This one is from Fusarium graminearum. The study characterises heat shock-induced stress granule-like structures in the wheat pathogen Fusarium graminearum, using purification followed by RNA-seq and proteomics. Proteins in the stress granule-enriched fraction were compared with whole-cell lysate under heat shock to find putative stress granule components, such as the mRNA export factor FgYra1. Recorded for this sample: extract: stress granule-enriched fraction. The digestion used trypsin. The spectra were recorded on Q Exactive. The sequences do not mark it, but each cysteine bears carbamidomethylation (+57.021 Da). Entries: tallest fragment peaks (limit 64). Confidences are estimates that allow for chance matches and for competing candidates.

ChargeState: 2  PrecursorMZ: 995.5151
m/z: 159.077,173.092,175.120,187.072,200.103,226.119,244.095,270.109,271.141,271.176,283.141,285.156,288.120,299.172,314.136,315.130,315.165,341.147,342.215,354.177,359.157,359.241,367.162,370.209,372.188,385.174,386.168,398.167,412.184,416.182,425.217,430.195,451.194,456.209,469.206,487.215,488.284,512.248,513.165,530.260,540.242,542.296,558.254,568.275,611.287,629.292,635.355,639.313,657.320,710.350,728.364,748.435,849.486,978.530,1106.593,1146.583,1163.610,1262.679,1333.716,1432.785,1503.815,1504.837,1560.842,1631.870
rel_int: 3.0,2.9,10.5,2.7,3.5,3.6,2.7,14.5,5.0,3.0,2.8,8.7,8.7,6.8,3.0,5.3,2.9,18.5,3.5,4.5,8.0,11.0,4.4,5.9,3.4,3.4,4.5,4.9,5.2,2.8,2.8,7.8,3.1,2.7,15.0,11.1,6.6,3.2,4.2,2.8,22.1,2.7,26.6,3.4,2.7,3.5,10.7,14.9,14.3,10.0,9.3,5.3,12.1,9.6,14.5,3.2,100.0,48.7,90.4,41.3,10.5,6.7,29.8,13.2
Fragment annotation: y1 +R at 175.12, y3 +AI at 359.24, y4 +E at 488.28, y5 +F at 635.36, y6 +L at 748.44, y7 +T at 849.49, y8 +E at 978.53, y9 +Q at 1106.59, y10 +G at 1163.61, y11 +V at 1262.68, y12 +A at 1333.72, y13 +V at 1432.79, y14 +A at 1503.82, y15 +G at 1560.84, y16 +A at 1631.87, b2 +DA at 187.07, b3 +T at 288.12, b4 +A at 359.16, b5 +A at 430.20, b6 +G at 487.22, b7 +A at 558.25, b8 +V at 657.32, b9 +A at 728.36, y2-17 at 271.18, y3-17 at 342.22, y10-17 at 1146.58, b3-18 at 270.11, b4-18 at 341.15, b5-18 at 412.18, b6-18 at 469.21, b7-18 at 540.24, b8-18 at 639.31, b9-18 at 710.35, a2 at 159.08, a7 at 530.26, AT internal at 173.09, AAG internal at 200.10, AAGA internal at 271.14, VGQ internal at 285.16, AGAV internal at 299.17, GQE internal at 315.13, ATAA internal at 315.17, GQET internal at 416.18
Leading candidate: DATAAGAVAVGQETLFEAIR
Posterior probability: 99%
Could also be: none
PTMs: none | Chemical formula: C86H140N24O30 | Explained intensity: 89% | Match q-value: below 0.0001 | Precursor neutral mass: 1989.016 Da